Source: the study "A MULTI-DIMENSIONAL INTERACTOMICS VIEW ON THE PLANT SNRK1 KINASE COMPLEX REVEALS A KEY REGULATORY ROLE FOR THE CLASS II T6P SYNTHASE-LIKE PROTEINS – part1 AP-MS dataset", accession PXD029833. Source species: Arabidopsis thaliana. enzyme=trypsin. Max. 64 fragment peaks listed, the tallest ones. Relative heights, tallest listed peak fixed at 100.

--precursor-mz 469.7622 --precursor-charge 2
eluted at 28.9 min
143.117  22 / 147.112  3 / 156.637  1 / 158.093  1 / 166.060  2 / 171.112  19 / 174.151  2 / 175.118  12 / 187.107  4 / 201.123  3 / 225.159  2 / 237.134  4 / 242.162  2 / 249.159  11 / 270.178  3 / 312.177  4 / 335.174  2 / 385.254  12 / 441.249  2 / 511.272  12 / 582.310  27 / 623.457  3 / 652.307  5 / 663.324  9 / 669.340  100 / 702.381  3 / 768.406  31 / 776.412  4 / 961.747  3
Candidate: GLVSAQAHR (near certain, 99%)
Precursor error: +0.5 ppm | Bonds covered: 7 of 8 | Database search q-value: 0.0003
Identified fragments: a2 143.12, y1-NH3 158.09, b2 171.11, y1 175.12, int(VS) 187.11, b3 270.18, y2 312.18, y6²⁺ 335.17, y8²⁺ 441.25, y4 511.27, y5 582.31, y6-NH3 652.31, y6 669.34, y7 768.41